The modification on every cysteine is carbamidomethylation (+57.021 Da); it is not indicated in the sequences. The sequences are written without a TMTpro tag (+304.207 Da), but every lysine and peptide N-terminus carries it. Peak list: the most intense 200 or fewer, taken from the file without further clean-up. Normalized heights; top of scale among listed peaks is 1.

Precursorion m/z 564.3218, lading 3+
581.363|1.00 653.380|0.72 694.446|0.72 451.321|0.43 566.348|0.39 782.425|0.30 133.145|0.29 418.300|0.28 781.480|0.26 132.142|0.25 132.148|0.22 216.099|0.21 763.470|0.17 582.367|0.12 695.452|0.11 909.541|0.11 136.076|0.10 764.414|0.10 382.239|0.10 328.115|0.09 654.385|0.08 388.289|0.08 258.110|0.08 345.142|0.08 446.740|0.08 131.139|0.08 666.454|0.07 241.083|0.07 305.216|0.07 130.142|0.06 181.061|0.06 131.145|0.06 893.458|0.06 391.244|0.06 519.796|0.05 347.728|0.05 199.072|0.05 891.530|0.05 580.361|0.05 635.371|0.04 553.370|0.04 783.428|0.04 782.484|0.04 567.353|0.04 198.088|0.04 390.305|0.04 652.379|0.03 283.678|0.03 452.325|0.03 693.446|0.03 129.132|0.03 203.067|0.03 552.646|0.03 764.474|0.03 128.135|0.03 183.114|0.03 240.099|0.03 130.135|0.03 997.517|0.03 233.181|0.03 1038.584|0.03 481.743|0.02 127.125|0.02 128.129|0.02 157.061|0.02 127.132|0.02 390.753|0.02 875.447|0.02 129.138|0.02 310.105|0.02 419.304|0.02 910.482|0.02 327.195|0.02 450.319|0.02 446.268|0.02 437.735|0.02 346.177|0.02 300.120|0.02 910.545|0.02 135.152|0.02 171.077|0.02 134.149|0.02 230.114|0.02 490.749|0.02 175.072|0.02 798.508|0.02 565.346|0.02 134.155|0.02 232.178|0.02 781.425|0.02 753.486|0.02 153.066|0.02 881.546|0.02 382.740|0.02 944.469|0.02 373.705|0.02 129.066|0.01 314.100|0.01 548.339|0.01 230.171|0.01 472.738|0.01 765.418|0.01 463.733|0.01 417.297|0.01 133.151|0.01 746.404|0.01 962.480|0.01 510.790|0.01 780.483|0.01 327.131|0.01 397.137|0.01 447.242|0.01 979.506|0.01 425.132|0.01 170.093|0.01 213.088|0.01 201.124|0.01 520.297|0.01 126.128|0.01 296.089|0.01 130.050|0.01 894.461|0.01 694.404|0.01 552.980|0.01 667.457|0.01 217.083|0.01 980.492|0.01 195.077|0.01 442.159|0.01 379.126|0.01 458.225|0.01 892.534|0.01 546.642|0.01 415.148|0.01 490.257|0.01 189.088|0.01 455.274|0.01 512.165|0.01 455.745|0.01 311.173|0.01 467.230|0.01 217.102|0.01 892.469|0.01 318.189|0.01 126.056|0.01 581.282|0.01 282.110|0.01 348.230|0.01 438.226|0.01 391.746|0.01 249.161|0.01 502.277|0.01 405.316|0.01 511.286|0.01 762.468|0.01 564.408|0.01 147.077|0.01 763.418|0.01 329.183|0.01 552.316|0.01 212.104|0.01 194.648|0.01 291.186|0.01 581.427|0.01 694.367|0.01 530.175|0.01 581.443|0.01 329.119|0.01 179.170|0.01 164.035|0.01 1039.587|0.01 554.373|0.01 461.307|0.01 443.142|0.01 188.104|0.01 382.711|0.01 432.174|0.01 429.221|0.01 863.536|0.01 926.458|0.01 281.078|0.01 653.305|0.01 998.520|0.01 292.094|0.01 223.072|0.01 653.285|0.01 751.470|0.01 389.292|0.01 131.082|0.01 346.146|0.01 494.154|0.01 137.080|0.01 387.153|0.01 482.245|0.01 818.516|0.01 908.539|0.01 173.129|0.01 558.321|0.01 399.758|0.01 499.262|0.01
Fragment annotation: 451.321 y1, 566.348 y2, 283.678 y2^2, 653.380 y3, 327.195 y3^2, 782.425 y4, 910.482 y5, 455.745 y5^2, 997.517 y6, 499.262 y6^2, 418.300 b1, 581.363 b2, 694.446 b3, 781.480 b4, 909.541 b5, 1038.584 b6, 548.339 y2-H2O, 635.371 y3-H2O, 318.189 y3-H2O^2, 764.414 y4-H2O, 382.711 y4-H2O^2, 892.469 y5-H2O, 893.458 y5-NH3, 446.740 y5-H2O^2, 979.506 y6-H2O, 980.492 y6-NH3, 490.257 y6-H2O^2, 490.749 y6-NH3^2, 763.470 b4-H2O, 891.530 b5-H2O, 390.305 a1, 553.370 a2, 666.454 a3, 753.486 a4, 881.546 a5, 558.321 parent-H2O^3, 173.129 internal IS-CO, 175.072 internal SD-CO, 183.114 internal IS-H2O, 188.104 internal SQ-CO, 189.088 internal ES-CO, 198.088 internal SQ-H2O, 199.072 internal ES-H2O, 201.124 internal IS, 203.067 internal SD, 216.099 internal SQ, 217.083 internal ES, 230.114 internal QE-CO, 240.099 internal QE-H2O, 258.110 internal QE, 311.173 internal ISQ-H2O, 327.131 internal SQE-H2O, 329.183 internal ISQ, 345.142 internal SQE, 432.174 internal SQES, 458.225 internal ISQE, 136.076 Imm-Y, 305.216 whole tag, 126.128 tag reporter, 127.125 tag reporter, 127.132 tag reporter, 128.129 tag reporter, 128.135 tag reporter, 129.132 tag reporter, 129.138 tag reporter, 130.135 tag reporter, 130.142 tag reporter, 131.139 tag reporter, 131.145 tag reporter, 132.142 tag reporter, 132.148 tag reporter, 133.145 tag reporter, 133.151 tag reporter, 134.149 tag reporter, 134.155 tag reporter, 135.152 tag reporter, 137.080 Imm-Y 13C, 217.102 internal SQ 13C, 346.146 internal SQE 13C, 419.304 b1 13C, 447.242 y5-H2O^2 13C, 452.325 y1 13C, 554.373 a2 13C, 567.353 y2 13C, 582.367 b2 13C, 654.385 y3 13C, 667.457 a3 13C, 695.452 b3 13C, 764.474 b4-H2O 13C, 765.418 y4-H2O 13C, 782.484 b4 13C, 783.428 y4 13C, 892.534 b5-H2O 13C, 894.461 y5-NH3 13C, 910.545 b5 13C, 998.520 y6 13C, 1039.587 b6 13C
ID: LYISQESDK - secure, 99%
Modified residues: only the fixed ones
Calculated monoisotopic mass: 1689.9434 Da
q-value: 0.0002
Protein match: Phosphatidylinositol 4-kinase alpha (Pi4ka, E9Q3L2)
Location: 602-610
Protein's organism: Mus musculus
Observed mass: 1689.944 Da
Residues whose order the peaks leave open: none

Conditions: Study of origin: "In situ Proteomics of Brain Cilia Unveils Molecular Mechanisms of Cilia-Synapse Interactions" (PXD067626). Source organism: Mus musculus. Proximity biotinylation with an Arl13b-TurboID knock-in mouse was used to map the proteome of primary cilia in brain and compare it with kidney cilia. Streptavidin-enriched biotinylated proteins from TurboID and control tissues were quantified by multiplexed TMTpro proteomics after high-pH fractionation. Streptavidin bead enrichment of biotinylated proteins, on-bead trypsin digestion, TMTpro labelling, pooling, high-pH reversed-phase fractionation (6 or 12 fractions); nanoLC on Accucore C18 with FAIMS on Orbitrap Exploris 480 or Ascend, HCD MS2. Recorded for this sample: extract: streptavidin-enriched biotinylated proteins; fraction: fraction 5. Enzyme used for proteolysis: trypsin. Precursors were fragmented using HCD.